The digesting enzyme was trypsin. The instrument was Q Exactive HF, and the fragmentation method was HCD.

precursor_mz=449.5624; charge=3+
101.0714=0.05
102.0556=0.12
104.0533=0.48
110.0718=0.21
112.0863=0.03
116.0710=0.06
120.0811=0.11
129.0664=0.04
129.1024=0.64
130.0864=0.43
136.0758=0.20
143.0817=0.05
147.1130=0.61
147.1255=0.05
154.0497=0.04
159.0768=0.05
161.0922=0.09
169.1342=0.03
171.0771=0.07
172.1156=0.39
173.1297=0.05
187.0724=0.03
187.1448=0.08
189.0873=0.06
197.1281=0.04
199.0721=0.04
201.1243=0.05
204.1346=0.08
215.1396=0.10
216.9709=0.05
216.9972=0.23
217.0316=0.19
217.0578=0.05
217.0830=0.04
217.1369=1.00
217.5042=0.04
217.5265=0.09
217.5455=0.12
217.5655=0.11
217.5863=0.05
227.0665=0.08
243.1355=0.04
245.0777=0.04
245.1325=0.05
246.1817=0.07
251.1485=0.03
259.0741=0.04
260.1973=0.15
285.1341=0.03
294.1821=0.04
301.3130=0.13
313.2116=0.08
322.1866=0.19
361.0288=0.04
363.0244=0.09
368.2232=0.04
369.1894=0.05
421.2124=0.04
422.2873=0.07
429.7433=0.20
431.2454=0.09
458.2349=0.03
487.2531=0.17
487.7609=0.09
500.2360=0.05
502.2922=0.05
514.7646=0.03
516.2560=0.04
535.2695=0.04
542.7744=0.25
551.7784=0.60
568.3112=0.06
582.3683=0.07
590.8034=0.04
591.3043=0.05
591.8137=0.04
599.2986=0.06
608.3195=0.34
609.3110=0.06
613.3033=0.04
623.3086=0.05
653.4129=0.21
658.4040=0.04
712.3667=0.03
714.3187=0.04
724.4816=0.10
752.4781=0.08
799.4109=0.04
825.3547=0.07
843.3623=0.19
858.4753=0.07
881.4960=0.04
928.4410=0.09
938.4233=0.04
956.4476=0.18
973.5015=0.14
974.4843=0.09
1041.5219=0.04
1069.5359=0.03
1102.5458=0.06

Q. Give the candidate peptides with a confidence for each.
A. MIEDAERAGNLK, almost certain

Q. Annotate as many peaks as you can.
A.
m/z 147.1130: y_1
m/z 260.1973: y_2
m/z 502.2922: y_5
m/z 658.4040: y_6
m/z 858.4753: y_8
m/z 429.7433: y_8^2+
m/z 973.5015: y_9
m/z 487.2531: y_9^2+
m/z 1102.5458: y_10
m/z 551.7784: y_10^2+
m/z 608.3195: y_11^2+
m/z 245.1325: b_2
m/z 129.1024: y_1-18
m/z 130.0864: y_1-17
m/z 243.1355: y_5-17^2+
m/z 542.7744: y_10-18^2+
m/z 217.1369: a_2
m/z 101.0714: internal AG-28
m/z 129.0664: internal AG
m/z 159.0768: internal DA-28
m/z 187.0724: internal DA
m/z 217.0830: internal ED-28
m/z 227.0665: internal ED-18
m/z 245.0777: internal ED
m/z 102.0556: imm. E
m/z 104.0533: imm. M
m/z 112.0863: imm. R-17

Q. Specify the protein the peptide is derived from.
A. Cystathionine beta-synthase (Cbs, Q91WT9), residues 123 to 134.

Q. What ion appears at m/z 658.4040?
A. What appears at m/z 658.4040 is y_6, namely the last 6 residues (RAGNLK), charge 1+.